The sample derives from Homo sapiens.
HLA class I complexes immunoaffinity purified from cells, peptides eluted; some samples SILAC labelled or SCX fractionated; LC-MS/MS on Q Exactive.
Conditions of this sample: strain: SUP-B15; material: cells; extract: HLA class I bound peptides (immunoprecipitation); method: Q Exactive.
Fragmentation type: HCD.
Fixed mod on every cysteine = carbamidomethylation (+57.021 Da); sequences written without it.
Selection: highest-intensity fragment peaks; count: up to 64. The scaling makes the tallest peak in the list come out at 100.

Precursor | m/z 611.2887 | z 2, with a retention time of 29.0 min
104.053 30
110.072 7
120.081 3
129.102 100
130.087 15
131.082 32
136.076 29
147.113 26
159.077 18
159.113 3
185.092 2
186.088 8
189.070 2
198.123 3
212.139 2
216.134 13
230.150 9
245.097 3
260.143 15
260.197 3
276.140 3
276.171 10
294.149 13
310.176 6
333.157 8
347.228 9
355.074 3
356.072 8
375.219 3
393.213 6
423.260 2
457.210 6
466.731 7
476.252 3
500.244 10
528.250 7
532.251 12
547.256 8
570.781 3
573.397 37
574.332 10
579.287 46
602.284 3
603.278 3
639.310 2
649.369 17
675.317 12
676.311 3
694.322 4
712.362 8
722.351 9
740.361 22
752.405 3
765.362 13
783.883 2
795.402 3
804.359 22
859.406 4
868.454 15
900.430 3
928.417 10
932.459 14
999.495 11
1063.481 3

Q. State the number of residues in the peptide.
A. 10 amino acid residues.

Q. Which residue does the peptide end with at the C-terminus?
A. K (lysine).

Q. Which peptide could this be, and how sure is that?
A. SAMKEFAYM(ox)K
Reliability: 0.99

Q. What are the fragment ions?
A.
104.053 immonium M
120.081 immonium F
129.102 y(1)-18
130.087 y(1)-17
131.082 a(2)
136.076 immonium Y
147.113 y(1)
159.077 b(2)
230.150 y(2)-64
276.140 y(2)-18
294.149 y(2)
393.213 y(3)-64
457.210 y(3)
466.731 y(7)^2
476.252 internal KEFA
528.250 y(4)
532.251 y(8)^2
547.256 b(5)
579.287 parent-64^2
602.284 parent-18^2
675.317 y(5)
676.311 b(6)-18
694.322 b(6)
740.361 y(6)-64
765.362 b(7)
804.359 y(6)
868.454 y(7)-64
900.430 a(8)
928.417 b(8)
932.459 y(7)
999.495 y(8)-64